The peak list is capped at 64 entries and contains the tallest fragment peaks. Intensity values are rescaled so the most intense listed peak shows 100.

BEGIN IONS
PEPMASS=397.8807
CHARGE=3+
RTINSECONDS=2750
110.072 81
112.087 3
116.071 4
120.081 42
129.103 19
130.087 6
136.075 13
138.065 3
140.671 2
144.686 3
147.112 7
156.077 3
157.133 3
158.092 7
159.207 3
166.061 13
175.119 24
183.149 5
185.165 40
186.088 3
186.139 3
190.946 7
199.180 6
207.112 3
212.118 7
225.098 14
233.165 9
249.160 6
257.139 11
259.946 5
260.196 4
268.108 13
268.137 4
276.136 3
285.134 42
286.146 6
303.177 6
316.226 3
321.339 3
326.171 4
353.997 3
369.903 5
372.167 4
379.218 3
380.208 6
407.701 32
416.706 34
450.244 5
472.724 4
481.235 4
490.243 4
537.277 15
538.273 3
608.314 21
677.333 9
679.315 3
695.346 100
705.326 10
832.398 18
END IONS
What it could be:
1. VLFHSASFQR [very high, 99%]
Chemical formula: C55H82N16O14
Explained intensity: 73%
Bond coverage: 8 of 9
Taxon: Homo sapiens
Order not shown by the fragments: V1-L2
Identified fragments: 110.072: imm(H), 112.087: imm(R-NH3), 120.081: imm(F), 158.092: y1-NH3, 175.119: y1, 185.165: a2, 225.098: HS internal, 257.139: FH-CO internal, 276.136: FQ internal, 285.134: FH internal, 286.146: y2-NH3, 303.177: y2, 372.167: FHS internal, 407.701: y7-H2O^2, 416.706: y7^2, 450.244: y3, 481.235: y8-H2O^2, 490.243: y8^2, 537.277: y4, 538.273: y9-NH3^2, 608.314: y5, 677.333: y6-H2O, 695.346: y6, 832.398: y7

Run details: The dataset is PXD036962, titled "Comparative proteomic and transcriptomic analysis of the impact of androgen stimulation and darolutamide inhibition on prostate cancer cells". The sample originates from Homo sapiens. Sample conditions: strain: VCaP; material: prostate cancer cell line. For digestion, trypsin was used. The spectra come from Q Exactive Plus, and fragmentation was by HCD.